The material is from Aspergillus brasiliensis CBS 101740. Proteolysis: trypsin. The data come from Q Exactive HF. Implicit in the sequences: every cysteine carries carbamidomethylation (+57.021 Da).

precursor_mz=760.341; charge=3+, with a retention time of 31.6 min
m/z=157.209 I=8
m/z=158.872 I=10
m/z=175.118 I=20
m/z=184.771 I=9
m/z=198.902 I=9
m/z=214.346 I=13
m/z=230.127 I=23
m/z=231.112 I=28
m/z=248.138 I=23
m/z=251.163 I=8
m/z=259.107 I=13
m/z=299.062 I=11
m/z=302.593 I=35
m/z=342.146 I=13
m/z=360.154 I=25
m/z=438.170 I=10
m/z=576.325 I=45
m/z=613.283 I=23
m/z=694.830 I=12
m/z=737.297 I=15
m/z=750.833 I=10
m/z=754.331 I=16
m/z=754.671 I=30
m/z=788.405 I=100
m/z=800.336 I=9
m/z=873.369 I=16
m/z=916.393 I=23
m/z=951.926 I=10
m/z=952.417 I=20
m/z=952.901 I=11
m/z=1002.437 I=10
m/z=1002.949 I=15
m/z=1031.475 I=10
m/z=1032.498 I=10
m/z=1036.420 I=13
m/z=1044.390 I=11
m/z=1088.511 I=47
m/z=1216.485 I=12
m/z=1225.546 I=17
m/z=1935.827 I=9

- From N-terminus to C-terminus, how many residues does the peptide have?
  It has 20 residues.

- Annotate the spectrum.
  - 175.118: y1
- 576.325: y4
- 788.405: y6
- 1031.475: y9
- 1088.511: y10
- 613.283: y11²⁺
- 694.830: y12²⁺
- 916.393: y16²⁺
- 951.926: y17²⁺
- 1002.437: y18²⁺
- 259.107: b2-NH3
- 360.154: b3-NH3
- 873.369: b8-H2O
- 1036.420: b9-H2O
- 737.297: b14-H2O²⁺
- 248.138: a2
- 754.331: prec-H2O³⁺
- 754.671: prec-NH3³⁺

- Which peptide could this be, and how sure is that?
  QFTADEAQYHGGADPDWSKR
Assignment confidence: 0.99

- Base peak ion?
  m/z 788.405 is due to y6, that is, the last 6 residues (PDWSKR), charge 1+.

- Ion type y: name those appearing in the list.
  y1, y4, y6, y9, y10, y11, y12, y16, y17 and y18.

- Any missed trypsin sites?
  It contains 1, located after K19.